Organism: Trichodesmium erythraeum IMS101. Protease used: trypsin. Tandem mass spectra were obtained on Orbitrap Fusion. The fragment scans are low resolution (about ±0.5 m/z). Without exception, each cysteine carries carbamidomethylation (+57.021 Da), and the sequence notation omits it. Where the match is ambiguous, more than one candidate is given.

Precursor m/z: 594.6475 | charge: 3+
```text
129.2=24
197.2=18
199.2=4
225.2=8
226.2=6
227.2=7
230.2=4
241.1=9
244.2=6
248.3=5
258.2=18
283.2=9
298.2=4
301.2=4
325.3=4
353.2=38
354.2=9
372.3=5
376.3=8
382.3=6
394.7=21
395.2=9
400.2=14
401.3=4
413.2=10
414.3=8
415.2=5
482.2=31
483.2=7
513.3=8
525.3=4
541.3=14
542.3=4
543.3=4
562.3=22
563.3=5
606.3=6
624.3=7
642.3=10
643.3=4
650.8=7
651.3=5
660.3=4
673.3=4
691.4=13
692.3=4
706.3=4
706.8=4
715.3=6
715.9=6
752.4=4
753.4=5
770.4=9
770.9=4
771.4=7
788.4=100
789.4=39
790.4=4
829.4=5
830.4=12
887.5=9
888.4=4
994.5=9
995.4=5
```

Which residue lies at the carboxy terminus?
Lysine (K)

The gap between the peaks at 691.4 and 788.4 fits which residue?
Difference 97.0, in line with proline (P) (residue mass 97.1).

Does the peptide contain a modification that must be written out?
Yes, modified as follows: cyclisation to pyroglutamate on the N-terminus.

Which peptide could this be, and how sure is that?
(-17.03)-QIQELGDKVPEADKTK, 0.99

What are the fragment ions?
y2 (248.3) | y3 (376.3) | y5 (562.3) | y6 (691.4) | y7 (788.4) | y7 2+ (394.7) | y8 (887.5) | y12 2+ (650.8) | y13 2+ (715.3) | b2 (225.2) | b3 (353.2) | b4 (482.2) | b9 (994.5) | y1-H2O (129.2) | y2-H2O (230.2) | y6-H2O (673.3) | a2 (197.2) | a3 (325.3) | a6 (624.3) | y7-H2O or y14-H2O 2+ (770.4) | b3 13C (354.2) | b4 13C (483.2) | y5 13C (563.3) | y6 13C (692.3) | y7 13C (789.4) | y8 13C (888.4) | b9 13C (995.4)

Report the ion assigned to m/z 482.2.
You are looking at b4 at m/z 482.2, which corresponds to the first 4 residues (QIQE), charge 1+.